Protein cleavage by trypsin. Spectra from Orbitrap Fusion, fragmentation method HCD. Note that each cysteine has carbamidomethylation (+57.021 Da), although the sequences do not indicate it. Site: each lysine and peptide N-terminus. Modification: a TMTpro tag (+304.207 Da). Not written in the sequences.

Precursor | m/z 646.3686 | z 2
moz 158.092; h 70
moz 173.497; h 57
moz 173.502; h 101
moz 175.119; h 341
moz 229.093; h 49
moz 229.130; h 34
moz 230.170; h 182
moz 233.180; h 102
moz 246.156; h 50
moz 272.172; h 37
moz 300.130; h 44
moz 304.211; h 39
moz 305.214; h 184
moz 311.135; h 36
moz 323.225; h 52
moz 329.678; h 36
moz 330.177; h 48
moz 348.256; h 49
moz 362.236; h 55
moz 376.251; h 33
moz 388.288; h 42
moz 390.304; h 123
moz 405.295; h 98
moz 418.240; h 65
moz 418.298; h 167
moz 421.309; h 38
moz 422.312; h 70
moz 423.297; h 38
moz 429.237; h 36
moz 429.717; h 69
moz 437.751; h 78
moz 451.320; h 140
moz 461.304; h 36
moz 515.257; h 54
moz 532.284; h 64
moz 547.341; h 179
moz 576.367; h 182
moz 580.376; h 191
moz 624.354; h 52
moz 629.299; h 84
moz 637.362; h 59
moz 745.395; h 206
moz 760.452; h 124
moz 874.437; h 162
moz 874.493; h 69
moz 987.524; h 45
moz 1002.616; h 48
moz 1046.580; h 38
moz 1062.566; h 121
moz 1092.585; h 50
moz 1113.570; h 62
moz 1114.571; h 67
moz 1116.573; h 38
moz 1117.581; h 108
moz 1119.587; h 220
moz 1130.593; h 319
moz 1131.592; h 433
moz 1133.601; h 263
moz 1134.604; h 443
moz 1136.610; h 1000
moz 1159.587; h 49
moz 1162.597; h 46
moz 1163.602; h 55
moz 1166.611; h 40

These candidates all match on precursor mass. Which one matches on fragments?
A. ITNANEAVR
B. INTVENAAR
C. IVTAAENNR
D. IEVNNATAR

D, which is IEVNNATAR. Per candidate, the matched b and y ions number 4 for A, 6 for B, 3 for C and 11 for D.

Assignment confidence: 99%
Peaks accounted for: 158.092 (y1-NH3), 175.119 (y1), 229.130 (y2-NH3), 246.156 (y2), 300.130 (internal NNA), 305.214 (tag ion), 330.177 (y3-NH3), 390.304 (a1), 418.240 (y4), 418.298 (b1), 515.257 (y5-NH3), 532.284 (y5), 547.341 (b2), 629.299 (y6-NH3), 637.362 (p-H2O(2+)), 745.395 (y7), 760.452 (b4), 874.437 (y8), 874.493 (b5), 1046.580 (b7)